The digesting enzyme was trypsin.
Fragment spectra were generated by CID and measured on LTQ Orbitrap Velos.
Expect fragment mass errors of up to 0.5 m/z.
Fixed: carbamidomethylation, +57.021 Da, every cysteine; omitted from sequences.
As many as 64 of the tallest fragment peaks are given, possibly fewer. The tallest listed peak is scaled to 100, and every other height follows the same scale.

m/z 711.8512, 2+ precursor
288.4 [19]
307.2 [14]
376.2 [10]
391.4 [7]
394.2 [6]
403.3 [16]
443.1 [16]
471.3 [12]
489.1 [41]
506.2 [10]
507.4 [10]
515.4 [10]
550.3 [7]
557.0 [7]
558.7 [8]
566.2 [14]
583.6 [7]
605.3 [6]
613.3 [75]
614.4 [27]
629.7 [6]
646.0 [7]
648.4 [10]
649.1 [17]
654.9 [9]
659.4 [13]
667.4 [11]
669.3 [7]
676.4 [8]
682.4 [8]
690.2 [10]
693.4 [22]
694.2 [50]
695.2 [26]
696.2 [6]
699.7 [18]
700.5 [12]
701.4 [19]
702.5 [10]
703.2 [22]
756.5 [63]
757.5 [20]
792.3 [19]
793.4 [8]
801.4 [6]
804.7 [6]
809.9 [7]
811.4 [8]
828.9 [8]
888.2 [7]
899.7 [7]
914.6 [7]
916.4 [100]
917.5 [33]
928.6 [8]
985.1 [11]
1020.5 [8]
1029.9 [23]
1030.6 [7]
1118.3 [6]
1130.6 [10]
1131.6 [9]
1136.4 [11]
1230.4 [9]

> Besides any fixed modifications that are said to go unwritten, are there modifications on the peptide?
Affirmative: methylation on E6.

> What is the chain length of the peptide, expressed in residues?
Residue count: 11.

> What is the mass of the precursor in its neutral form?
1421.688 Da [(m/z − 1.00728) × 2].

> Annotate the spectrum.
y(2) +LR (288.4) | y(3) +D (403.3) | y(5) +PL (613.3) | y(5) 2+ (307.2) | y(6) +E[Methyl] (756.5) | y(7) +C (916.4) | y(8) 2+ +I (515.4) | y(9) +T (1130.6) | y(9) 2+ (566.2) | b(3) +EYT (394.2) | b(5) +IC (667.4) | b(8) +E[Methyl]PL (1020.5) | b(3)-H2O (376.2) | b(4)-H2O (489.1) | b(6)-H2O (792.3) | p-H2O 2+ (703.2) | y(5) M+1 (614.4) | y(6) M+1 (757.5) | b(6)-H2O M+1 (793.4) | y(7) M+1 (917.5) | y(9) M+1 (1131.6)

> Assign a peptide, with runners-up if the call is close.
EYTICE[Methyl]PLDLR 90%

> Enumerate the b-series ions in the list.
b3, b5 and b8.

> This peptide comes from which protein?
galacturonan 1,4-alpha-galacturonidase (BN1723_002575, A0A0G4LBI0), residues 195 to 205; number of other genes with the same peptide: 4.

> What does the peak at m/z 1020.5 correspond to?
The identity of the m/z 1020.5 peak is b(8): the first 8 residues (EYTICEPL), charge 1+.